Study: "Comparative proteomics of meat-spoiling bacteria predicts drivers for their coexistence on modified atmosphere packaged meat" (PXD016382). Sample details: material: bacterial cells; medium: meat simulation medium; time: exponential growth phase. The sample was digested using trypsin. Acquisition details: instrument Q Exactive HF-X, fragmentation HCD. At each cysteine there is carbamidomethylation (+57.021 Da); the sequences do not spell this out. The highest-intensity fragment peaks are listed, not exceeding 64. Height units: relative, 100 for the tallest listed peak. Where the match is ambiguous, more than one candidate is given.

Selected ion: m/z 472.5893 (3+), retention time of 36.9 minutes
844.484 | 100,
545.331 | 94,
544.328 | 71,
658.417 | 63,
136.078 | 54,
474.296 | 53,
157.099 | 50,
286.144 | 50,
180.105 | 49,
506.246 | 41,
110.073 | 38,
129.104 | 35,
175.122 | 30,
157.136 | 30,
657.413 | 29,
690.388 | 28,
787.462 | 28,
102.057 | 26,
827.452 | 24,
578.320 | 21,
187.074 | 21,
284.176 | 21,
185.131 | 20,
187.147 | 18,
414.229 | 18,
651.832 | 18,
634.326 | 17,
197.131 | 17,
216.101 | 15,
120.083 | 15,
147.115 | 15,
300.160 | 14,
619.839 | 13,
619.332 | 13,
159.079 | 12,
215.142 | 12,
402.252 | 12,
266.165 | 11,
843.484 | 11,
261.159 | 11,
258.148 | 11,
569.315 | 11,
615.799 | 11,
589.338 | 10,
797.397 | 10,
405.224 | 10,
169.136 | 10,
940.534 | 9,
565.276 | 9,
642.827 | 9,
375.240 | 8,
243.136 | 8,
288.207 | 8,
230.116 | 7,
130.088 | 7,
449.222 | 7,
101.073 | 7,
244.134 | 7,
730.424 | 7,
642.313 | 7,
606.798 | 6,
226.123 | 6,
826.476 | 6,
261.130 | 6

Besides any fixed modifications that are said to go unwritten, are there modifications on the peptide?
Modified: yes (oxidation on M2).

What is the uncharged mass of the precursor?
Taking the proton mass 1.00728 off the m/z and then multiplying by 3 gives 1414.746 Da.

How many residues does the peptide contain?
A total of 12 residues.

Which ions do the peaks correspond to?
175.122	y1 +R
288.207	y2 +L
375.240	y3 +S
589.338	y5 +DV
690.388	y6 +T
827.452	y7 +H
414.229	y7²⁺
940.534	y8 +L
578.320	y10²⁺ +SQ
651.832	y11²⁺ +M(ox)
261.130	b2 +LM(ox)
405.224	y7-H2O²⁺
569.315	y10-H2O²⁺
619.839	y11-CH4SO²⁺
642.827	y11-H2O²⁺
197.131	b2-CH4SO
101.073	immonium Q
110.073	immonium H

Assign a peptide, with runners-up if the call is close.
LM(ox)SQLHTDVSLR (confidence 99%)

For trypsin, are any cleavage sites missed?
Count: 0.